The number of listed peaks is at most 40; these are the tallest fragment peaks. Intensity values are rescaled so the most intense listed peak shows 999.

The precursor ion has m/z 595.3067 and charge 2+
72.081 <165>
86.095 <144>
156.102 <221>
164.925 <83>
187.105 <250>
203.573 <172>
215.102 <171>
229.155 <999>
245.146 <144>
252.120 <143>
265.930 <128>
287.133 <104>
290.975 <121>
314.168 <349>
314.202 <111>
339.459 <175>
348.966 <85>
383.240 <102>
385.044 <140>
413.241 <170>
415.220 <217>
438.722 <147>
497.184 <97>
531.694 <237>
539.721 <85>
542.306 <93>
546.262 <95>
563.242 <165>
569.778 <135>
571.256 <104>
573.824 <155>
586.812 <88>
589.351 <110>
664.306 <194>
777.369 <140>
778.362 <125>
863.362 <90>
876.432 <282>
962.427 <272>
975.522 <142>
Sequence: DVVVLTGDSER 0.90
Modifications: none
Formula: C49H84N14O20
Calculated monoisotopic mass: 1188.5986 Da
Error: +0.2 ppm
Neutral mass: 1188.599 Da
Order taken from the database: D1-V2, L5-T6, G7-R11
Peak identities:
72.081 <165> [imm V]
86.095 <144> [imm L/I]
156.102 <221> [unassigned]
164.925 <83> [unassigned]
187.105 <250> [a2]
203.573 <172> [unassigned]
215.102 <171> [b2]
229.155 <999> [unassigned]
245.146 <144> [unassigned]
252.120 <143> [unassigned]
265.930 <128> [unassigned]
287.133 <104> [y2-NH3]
290.975 <121> [unassigned]
314.168 <349> [b3]
314.202 <111> [unassigned]
339.459 <175> [unassigned]
348.966 <85> [unassigned]
383.240 <102> [unassigned]
385.044 <140> [unassigned]
413.241 <170> [b4]
415.220 <217> [unassigned]
438.722 <147> [y8(2+)]
497.184 <97> [unassigned]
531.694 <237> [unassigned]
539.721 <85> [unassigned]
542.306 <93> [unassigned]
546.262 <95> [unassigned]
563.242 <165> [y5]
569.778 <135> [unassigned]
571.256 <104> [unassigned]
573.824 <155> [unassigned]
586.812 <88> [unassigned]
589.351 <110> [unassigned]
664.306 <194> [unassigned]
777.369 <140> [y7]
778.362 <125> [unassigned]
863.362 <90> [unassigned]
876.432 <282> [y8]
962.427 <272> [unassigned]
975.522 <142> [y9]

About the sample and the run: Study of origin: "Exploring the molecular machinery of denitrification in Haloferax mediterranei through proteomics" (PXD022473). Sample origin: Haloferax mediterranei ATCC 33500. For digestion, trypsin was used. Fragment ions were generated by CID.